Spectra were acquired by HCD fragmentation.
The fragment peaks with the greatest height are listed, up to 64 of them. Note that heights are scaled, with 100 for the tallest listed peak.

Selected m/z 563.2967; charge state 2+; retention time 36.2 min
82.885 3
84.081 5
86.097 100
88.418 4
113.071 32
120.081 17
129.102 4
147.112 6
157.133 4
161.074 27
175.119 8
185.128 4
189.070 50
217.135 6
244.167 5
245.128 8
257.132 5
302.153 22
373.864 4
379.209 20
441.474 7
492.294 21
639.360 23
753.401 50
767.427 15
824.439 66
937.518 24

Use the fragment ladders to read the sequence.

The precursor has m/z 563.2967 and charge 2+, which gives a neutral mass of 1124.579 Da.

The y ions, taken from the C-terminus, build up from water plus a proton (19.018):
y1 175.119: +156.101 = R
y3 379.209: +204.090 = a gap, perhaps F + G
y4 492.294: +113.085 = L/I
y5 639.360: +147.066 = F
y6 753.401: +114.041 = N
y7 824.439: +71.038 = A
y8 937.518: +113.079 = L/I
From the final y ion to the full peptide (MH+): 188.07 = a gap, perhaps G + M, or S + T

b series, read from the N-terminus, starting from a proton (1.007):
b2 189.070: +188.063 = a gap, perhaps G + M, or S + T
b3 302.153: +113.083 = L/I

These singly charged ions give only part of the sequence: <gap 188.063>LANFL<gap 204.090>R. Mass does not tell L from I, so L stands for either.

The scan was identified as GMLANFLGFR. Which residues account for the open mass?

188.063: GM, 188.062 by calculation
204.090: GF, 204.090 by calculation
The whole peptide comes to 1124.580 Da, against 1124.579 measured.

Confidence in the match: 99%
Matched peaks:
imm. L/I: 86.10
imm. F: 120.08
LA-28 internal: 157.13
a(2): 161.07
y(1): 175.12
LA internal: 185.13
b(2): 189.07
b(3): 302.15
y(3): 379.21
y(4): 492.29
y(5): 639.36
y(6): 753.40
y(7): 824.44
y(8): 937.52